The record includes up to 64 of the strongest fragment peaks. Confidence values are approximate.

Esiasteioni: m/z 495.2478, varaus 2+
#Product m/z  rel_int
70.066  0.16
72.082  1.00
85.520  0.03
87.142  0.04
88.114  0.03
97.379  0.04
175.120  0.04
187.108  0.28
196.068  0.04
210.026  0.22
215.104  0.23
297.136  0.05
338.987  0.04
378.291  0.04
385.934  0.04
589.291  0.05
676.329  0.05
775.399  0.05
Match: VDVSPTSQ[Deamidated]R
Probability correct: 95%
Lower-ranked matches: none in contention
PTMs: deamidation on Q8; Chemical formula: C40H68N12O17; Calculated monoisotopic mass: 988.4825 Da; Precursor mass error: -1.5 ppm; Intensity explained: 76%; Bonds covered: 4 of 8
Matched peaks:
* 70.066 = imm. P
* 72.082 = imm. V
* 175.120 = y_1
* 187.108 = a_2
* 215.104 = b_2
* 589.291 = y_5
* 676.329 = y_6
* 775.399 = y_7

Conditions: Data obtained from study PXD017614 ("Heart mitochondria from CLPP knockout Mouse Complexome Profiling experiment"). Sample from Mus musculus. The sample: material: heart mitochondria; extract: digitonin, BN-PAGE gel slices. Protein cleavage by trypsin. For these measurements the instrument was Q Exactive. Where isotope peaks gave a fragment's charge, it was converted to its singly charged m/z.